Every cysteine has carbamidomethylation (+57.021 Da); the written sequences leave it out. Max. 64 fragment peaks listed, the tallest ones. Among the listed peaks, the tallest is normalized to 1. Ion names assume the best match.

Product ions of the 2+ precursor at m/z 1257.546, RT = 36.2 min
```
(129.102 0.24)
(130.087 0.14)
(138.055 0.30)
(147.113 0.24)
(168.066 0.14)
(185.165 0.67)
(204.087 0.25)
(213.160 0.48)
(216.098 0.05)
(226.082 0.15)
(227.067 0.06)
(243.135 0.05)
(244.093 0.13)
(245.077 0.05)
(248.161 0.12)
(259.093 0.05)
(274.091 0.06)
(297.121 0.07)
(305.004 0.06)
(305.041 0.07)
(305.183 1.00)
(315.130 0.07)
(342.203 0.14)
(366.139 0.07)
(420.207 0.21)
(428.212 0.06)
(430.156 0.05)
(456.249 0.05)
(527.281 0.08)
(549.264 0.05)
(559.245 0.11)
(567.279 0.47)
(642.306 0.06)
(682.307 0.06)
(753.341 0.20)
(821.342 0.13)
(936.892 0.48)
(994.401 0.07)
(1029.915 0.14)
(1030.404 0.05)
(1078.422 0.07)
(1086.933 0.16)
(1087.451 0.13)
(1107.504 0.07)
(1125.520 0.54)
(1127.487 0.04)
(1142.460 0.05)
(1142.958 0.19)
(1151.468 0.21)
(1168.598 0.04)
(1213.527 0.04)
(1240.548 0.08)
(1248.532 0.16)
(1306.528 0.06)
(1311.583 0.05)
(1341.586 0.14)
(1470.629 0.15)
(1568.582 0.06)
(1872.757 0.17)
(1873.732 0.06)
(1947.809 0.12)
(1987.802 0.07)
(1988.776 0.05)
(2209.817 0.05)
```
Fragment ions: 305.183 y3+, 185.165 a2+, 1125.520 y10+, 213.160 b2+, 936.892 y17++, 567.279 y5+, 147.113 y1+, 129.102 y1-H2O+, 420.207 y4+, 1151.468 y21++, 753.341 y7+, 1142.958 y21-NH3++, 1872.757 y17+, 1248.532 prec-H2O++, 1086.933 y20++, 1470.629 y13+, 226.082 int. EN-H2O, 130.087 y1-NH3+, 1341.586 y12+, 1029.915 y19++, 342.203 b3+, 244.093 int. EN, 248.161 y2+, 1947.809 b18+, 1240.548 y11+, 527.281 b5+, 994.401 y18++, 1987.802 y18+, 297.121 int. ENA-H2O, 1107.504 y10-H2O+, 1078.422 y20-NH3++, 315.130 int. ENA, 682.307 y6+, 428.212 int. IENA, 642.306 b6+, 456.249 b4+, 430.156 int. ENAD, 259.093 int. EE, 1142.460 y21-H2O++, 243.135 int. IE, 549.264 y5-H2O+, 216.098 int. EN-CO
Top hit: VIENADGSEEETDTRDADFN[+0.9840]GTK
Certainty: 0.99
Next best: none
Mods: deamidation on N20; Explained intensity: 80%; From protein: Myosin-11 (MYH11, P35749); Residues: 1947-1969; Taxon: Homo sapiens; Stretches of unproven order: V1-I2, G7-E10, T14-D16

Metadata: The sample was prepared from Homo sapiens. Experimental condition: material: kidney tissue; method: LC-MS/MS, Q Exactive HF. Protein cleavage by trypsin. Fragmentation used: HCD.